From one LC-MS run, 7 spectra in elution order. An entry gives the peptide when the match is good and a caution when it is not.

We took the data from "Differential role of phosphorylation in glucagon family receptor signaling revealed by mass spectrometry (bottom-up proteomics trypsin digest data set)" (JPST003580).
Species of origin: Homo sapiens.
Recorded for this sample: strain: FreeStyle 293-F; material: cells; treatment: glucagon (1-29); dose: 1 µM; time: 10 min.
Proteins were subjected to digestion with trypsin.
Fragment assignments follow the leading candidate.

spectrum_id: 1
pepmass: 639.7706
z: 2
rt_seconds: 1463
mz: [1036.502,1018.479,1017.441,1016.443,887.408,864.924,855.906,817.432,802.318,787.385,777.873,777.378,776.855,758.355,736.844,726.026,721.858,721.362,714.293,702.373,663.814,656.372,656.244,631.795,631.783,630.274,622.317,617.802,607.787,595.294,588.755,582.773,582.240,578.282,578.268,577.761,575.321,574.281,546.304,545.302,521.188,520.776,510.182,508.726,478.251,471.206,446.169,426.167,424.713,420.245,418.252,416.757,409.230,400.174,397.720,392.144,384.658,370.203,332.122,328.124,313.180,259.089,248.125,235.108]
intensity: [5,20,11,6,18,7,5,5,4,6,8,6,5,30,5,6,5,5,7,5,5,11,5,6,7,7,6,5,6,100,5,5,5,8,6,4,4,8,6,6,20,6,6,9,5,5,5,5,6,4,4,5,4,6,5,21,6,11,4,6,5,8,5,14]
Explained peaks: 595.294 y(4); 758.355 y(5); 887.408 y(6); 1016.443 y(7); 508.726 y(7) 2+; 392.144 b(3); 521.188 b(4); 578.268 y(4)-NH3; 235.108 a(2)
Ranked matches:
  DFEEYPEH[Carbamidomethyl]R, low, 50%
  DFEEYPE[Carbamidomethyl]HR, very low, 20%
The peaks do not settle the modification site.

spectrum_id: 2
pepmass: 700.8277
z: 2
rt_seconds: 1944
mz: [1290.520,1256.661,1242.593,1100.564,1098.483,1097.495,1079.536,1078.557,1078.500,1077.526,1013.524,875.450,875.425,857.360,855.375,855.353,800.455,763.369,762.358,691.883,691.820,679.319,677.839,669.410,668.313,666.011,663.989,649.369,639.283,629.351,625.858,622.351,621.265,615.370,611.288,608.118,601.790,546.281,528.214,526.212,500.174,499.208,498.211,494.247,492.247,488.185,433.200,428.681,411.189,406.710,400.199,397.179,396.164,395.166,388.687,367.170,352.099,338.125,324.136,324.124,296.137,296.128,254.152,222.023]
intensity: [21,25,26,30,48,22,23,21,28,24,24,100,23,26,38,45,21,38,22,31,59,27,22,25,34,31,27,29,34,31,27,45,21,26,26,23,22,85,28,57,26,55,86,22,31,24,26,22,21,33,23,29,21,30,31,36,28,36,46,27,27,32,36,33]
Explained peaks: 433.200 y(3); 546.281 y(4); 762.358 y(6); 875.450 y(7); 1077.526 y(9); 324.136 b(2); 395.166 b(3); 526.212 b(4); 639.283 b(5); 855.375 b(7); 1097.495 b(9); 296.137 a(2); 367.170 a(3); 498.211 a(4); 691.820 p-H2O 2+
Ranked matches:
  HE[Carbamidomethyl]AMITDLEER, very low, 35%
  H[Carbamidomethyl]EAMITDLEER, very low, 30%
  [Carbamidomethyl]-HEAMITDLEER, very low, 10%
The peaks do not settle the modification site.

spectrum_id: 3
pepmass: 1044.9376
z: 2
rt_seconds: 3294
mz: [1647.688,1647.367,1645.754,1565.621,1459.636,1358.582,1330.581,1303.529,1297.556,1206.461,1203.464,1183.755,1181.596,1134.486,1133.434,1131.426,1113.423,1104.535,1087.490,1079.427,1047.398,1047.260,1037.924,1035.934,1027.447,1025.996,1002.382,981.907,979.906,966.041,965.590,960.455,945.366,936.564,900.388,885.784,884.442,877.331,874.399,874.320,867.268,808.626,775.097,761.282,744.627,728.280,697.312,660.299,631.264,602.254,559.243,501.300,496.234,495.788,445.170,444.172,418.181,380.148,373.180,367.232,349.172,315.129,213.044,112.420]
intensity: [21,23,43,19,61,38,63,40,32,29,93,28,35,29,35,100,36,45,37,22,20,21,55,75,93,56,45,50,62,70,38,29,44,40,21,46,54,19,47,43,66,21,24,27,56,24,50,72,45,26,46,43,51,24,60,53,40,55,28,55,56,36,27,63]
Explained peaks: 349.172 y(3); 496.234 y(4); 1087.490 y(9); 1330.581 y(11); 1459.636 y(12); 315.129 b(3); 444.172 b(4); 874.320 b(7); 1002.382 b(8); 1131.426 b(9); 1113.423 b(9)-H2O; 1035.934 p-H2O 2+; 445.170 int EWE
Ranked matches:
  [Carbamidomethyl]-AEGEWEDQEALDYFSDK, moderate, 70%

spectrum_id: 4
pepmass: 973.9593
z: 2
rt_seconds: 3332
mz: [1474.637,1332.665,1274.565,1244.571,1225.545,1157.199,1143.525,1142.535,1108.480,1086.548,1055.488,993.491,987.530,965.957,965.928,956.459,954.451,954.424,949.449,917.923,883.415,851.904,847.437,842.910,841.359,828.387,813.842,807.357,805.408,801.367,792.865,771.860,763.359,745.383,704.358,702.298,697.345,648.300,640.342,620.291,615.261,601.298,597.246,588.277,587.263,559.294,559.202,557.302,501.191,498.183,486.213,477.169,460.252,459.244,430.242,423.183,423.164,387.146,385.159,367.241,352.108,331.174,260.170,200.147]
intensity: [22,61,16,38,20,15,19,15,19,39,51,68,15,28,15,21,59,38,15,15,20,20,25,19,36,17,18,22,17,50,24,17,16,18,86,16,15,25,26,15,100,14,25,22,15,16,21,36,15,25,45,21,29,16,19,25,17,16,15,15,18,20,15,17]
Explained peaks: 704.358 y(6); 805.408 y(7); 993.491 y(9); 1332.665 y(12); 486.213 b(4); 615.261 b(5); 841.359 b(7); 954.451 b(8); 1055.488 b(9); 1142.535 b(10); 597.246 b(5)-H2O; 1225.545 b(11)-H2O; 587.263 a(5); 460.252 int NFVV
Ranked matches:
  VEEQEPELTSTPNFVVE, high, 90%
Order not shown by the fragments: V1-Q4, P6-E7, P12-E17

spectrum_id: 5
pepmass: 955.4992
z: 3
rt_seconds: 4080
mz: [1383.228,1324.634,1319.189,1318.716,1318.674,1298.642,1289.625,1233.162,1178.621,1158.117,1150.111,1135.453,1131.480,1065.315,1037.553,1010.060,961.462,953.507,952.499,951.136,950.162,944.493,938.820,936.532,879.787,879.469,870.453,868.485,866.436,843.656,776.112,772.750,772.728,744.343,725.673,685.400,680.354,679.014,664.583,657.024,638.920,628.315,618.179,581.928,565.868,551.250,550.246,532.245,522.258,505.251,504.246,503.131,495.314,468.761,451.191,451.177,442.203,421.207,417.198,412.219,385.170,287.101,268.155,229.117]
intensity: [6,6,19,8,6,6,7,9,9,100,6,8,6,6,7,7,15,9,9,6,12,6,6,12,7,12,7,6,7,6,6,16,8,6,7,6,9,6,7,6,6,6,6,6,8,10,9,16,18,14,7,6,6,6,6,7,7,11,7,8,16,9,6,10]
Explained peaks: 936.532 y(7); 468.761 y(7) 2+; 628.315 y(10) 2+; 952.499 y(17) 2+; 1158.117 y(21) 2+; 1318.674 y(24) 2+; 1383.228 y(25) 2+; 229.117 b(2); 550.246 b(5); 961.462 b(9); 879.469 y(15)-H2O 2+; 385.170 b(4)-H2O; 532.245 b(5)-H2O; 412.219 int PSNL; 451.177 int ESSF
Ranked matches:
  VESSFPSNLGAGLRPPGFDPYLQFLR, low, 60%

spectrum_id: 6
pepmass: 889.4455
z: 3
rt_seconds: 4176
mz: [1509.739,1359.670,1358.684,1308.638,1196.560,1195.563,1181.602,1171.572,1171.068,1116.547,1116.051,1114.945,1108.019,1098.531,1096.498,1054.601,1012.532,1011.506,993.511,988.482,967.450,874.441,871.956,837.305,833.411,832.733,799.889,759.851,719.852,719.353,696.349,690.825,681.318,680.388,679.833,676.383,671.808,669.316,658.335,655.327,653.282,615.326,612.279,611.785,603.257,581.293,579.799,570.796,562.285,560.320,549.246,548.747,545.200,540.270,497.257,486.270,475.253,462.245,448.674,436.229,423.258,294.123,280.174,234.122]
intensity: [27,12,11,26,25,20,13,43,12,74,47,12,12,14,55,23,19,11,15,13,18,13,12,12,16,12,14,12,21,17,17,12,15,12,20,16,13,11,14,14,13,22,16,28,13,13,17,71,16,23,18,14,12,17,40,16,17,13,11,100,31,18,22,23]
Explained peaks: 423.258 y(3); 560.320 y(4); 967.450 y(7); 1096.498 y(8); 548.747 y(8) 2+; 1195.563 y(9); 1308.638 y(10); 719.353 y(11) 2+; 1116.051 y(18) 2+; 436.229 b(3); 696.349 b(5); 1011.506 b(8); 579.799 b(9) 2+; 615.326 b(10) 2+; 1358.684 b(11); 679.833 b(11) 2+; 1171.068 y(19)-H2O 2+; 1171.572 y(19)-NH3 2+; 993.511 b(8)-H2O; 497.257 b(8)-H2O 2+; 570.796 b(9)-H2O 2+; 280.174 a(2); 475.253 int PYTL; 545.200 int DYEH; 549.246 y(8) 2+ M+1; 719.852 y(11) 2+ M+1; 1116.547 y(18) 2+ M+1; 1196.560 y(9) M+1
Ranked matches:
  [Carbamidomethyl]-IHQPYTLTFAELVEDYEHYIK, very low, 35%
  IH[Carbamidomethyl]QPYTLTFAELVEDYEHYIK, very low, 25%
The peaks do not settle the modification site.

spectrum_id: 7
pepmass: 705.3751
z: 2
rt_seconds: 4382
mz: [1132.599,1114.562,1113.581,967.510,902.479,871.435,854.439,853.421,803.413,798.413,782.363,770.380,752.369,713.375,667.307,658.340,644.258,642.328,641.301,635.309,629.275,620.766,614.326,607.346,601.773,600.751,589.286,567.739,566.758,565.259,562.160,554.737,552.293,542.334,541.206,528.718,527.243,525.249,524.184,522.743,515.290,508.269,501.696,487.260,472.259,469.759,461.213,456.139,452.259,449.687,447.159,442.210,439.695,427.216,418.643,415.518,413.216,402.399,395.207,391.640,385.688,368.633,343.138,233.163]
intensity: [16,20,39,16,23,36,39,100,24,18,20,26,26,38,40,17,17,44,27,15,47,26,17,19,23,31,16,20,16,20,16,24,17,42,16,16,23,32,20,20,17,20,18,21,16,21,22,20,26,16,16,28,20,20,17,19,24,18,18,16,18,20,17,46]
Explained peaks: 607.346 y(6); 542.334 b(5); 803.413 b(7); 902.479 b(8); 1113.581 b(11)-H2O; 233.163 a(2)
Ranked matches:
  IFPALC[Carbamidomethyl]TVAGTIF, moderate, 65%